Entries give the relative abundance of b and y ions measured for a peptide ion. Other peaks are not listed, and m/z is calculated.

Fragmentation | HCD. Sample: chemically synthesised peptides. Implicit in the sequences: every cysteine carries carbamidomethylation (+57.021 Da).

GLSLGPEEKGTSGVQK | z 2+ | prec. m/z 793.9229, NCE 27
147.113 16 y1
171.113 9 b2
258.145 60 b3
275.171 24 y2
371.229 3 b4
374.240 4 y3
428.250 14 b5
431.261 11 y4
518.293 11 y5
580.301 54 y11²⁺
607.307 3 b13²⁺
608.812 100 y12²⁺
619.341 6 y6
654.346 8 b7
656.841 8 b14²⁺
665.354 75 y13²⁺
676.362 29 y7
708.870 95 y14²⁺
720.870 5 b15²⁺
765.412 11 y15²⁺
783.388 7 b8
804.457 19 y8
911.483 6 b9
933.500 18 y9
1062.543 4 y10
1069.552 6 b11
1156.584 5 b12
1159.595 66 y11
1213.606 4 b13
1216.617 84 y12
1312.674 36 b14
1329.701 9 y13
1416.733 6 y14
1440.733 13 b15

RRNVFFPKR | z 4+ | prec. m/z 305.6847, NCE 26
157.108 5 b2²⁺
175.119 40 y1
200.637 26 y3²⁺
214.130 8 b3²⁺
263.664 59 b4²⁺
274.171 4 y4²⁺
303.214 39 y2
337.198 100 b5²⁺
347.705 3 y5²⁺
397.240 23 y6²⁺
400.267 87 y3
410.732 38 b6²⁺
547.335 8 y4
694.404 4 y5

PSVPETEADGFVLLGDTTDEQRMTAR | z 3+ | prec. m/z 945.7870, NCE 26
175.119 6 y1
185.092 18 b2
284.160 13 b3
446.227 3 y7²⁺
510.256 2 b5
604.788 4 y10²⁺
690.812 3 y12²⁺
740.346 2 b7
747.354 2 y13²⁺
803.896 6 y14²⁺
853.431 3 y15²⁺
891.447 3 y7
955.475 17 y17²⁺
1012.989 9 y18²⁺
1048.507 14 y19²⁺
1113.029 5 y20²⁺
1163.553 22 y21²⁺
1208.569 2 y10
1228.074 7 y22²⁺
1276.600 100 y23²⁺
1326.135 5 y24²⁺
1369.651 4 y25²⁺

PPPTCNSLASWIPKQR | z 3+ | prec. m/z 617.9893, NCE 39
175.119 32 y1
195.113 5 b2
264.666 15 y4²⁺
303.178 8 y2
393.213 5 b4
414.248 4 y6²⁺
431.272 9 y3
528.325 100 y4
553.244 3 b5
641.409 16 y5
667.287 5 b6
754.319 12 b7
827.489 13 y6
867.403 8 b8
914.521 16 y7
938.440 5 b9
985.558 16 y8
1025.472 8 b10
1098.642 2 y9

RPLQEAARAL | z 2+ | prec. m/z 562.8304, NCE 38
132.102 24 y1
203.139 21 y2
254.161 12 b2
312.677 6 b5²⁺
348.195 7 b6²⁺
359.240 5 y3
367.245 11 b3
383.714 5 b7²⁺
430.277 7 y4
436.253 4 y8²⁺
461.764 63 b8²⁺
484.780 13 y9²⁺
495.304 17 b4
497.283 27 b9²⁺
501.314 40 y5
624.346 48 b5
630.357 19 y6
695.383 36 b6
758.416 44 y7
766.421 49 b7
871.500 32 y8
968.552 100 y9

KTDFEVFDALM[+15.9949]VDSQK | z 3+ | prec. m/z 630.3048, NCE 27
147.113 8 y1
230.150 2 b2
275.171 4 y2
288.653 1 y5²⁺
311.148 2 b5²⁺
345.177 5 b3
360.682 2 b6²⁺
362.171 13 y6²⁺
362.203 18 y3
418.713 26 y7²⁺
434.216 3 b7²⁺
454.231 7 y8²⁺
477.230 39 y4
491.729 13 b8²⁺
492.245 12 b4
511.745 3 y9²⁺
527.248 12 b9²⁺
576.299 69 y5
583.790 4 b10²⁺
585.279 6 y10²⁺
621.288 27 b5
634.813 1 y11²⁺
657.308 6 b11²⁺
706.842 1 b12²⁺
720.356 68 b6
723.334 100 y6
764.355 1 b13²⁺
807.871 1 b14²⁺
836.418 29 y7
867.425 11 b7
871.901 1 b15²⁺
907.455 14 y8
982.452 34 b8
1022.482 16 y9
1053.489 51 b9
1166.573 13 b10
1169.551 4 y10
1268.619 1 y11
1313.608 2 b11

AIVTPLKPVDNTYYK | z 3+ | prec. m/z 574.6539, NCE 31
147.113 28 y1
185.128 73 b2
284.197 13 b3
310.176 9 y2
385.245 9 b4
473.239 4 y3
500.243 5 y8²⁺
564.290 20 y9²⁺
574.287 27 y4
669.359 100 y11²⁺
688.330 8 y5
719.882 50 y12²⁺
769.417 47 y13²⁺
803.357 5 y6
999.478 91 y8
1127.573 10 y9
1240.657 6 y10
1337.710 6 y11

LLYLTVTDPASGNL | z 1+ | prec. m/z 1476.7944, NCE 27
227.175 2 b2
246.145 1 y2
390.198 2 y4
390.239 12 b3
461.235 1 y5
503.323 8 b4
558.288 100 y6
604.370 11 b5
673.315 16 y7
703.439 13 b6
774.363 19 y8
804.487 7 b7
873.431 7 y9
919.513 19 b8
974.479 8 y10
1016.566 1 b9
1087.603 7 b10
1174.635 4 b11
1231.657 2 b12
1250.626 4 y12
1345.700 4 b13

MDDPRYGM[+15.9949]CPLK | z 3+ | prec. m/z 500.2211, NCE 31
147.113 3 y1
247.075 4 b2
260.197 1 y2
357.250 2 y3
362.102 5 b3
569.281 100 y9²⁺
626.794 3 y10²⁺
684.308 13 y11²⁺
721.337 1 y6
884.400 1 y7

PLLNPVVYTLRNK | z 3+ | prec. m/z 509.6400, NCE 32
147.113 49 y1
211.144 65 b2
261.156 16 y2
324.228 13 b3
397.730 17 y6²⁺
438.271 100 b4
447.264 14 y7²⁺
530.341 22 y4
535.324 24 b5
545.324 62 y9²⁺
602.346 32 y10²⁺
631.389 50 y5
634.392 26 b6
658.888 43 y11²⁺
794.452 85 y6
893.520 70 y7